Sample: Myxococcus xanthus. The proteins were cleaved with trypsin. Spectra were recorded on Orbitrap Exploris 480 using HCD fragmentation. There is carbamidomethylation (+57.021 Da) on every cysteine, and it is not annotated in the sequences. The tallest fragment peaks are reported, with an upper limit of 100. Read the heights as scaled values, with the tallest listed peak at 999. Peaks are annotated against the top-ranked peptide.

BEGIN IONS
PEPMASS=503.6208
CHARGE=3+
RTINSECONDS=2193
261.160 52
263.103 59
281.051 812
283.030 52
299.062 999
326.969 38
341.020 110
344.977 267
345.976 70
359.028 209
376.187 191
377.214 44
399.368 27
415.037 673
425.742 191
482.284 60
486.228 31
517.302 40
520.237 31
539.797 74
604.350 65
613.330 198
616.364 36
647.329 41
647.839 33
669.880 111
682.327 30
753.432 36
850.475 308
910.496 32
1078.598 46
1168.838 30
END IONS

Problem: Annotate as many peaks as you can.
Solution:
376.187: internal LFD
377.214: y7^2
425.742: y8^2
482.284: y9^2
517.302: y5
539.797: y10^2
613.330: y11^2
616.364: y6
669.880: y12^2
753.432: y7
850.475: y8
1078.598: y10

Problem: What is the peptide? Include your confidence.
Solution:
1. GILFDLPHVLEGAK (99%)

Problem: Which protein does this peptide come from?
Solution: SAM-dependent methyltransferase (BHS09_10905, A0AAE6FY80), residues 201 to 214 (shared; other genes: 1).

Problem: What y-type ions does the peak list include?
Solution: y5, y6, y7, y8, y9, y10, y11 and y12.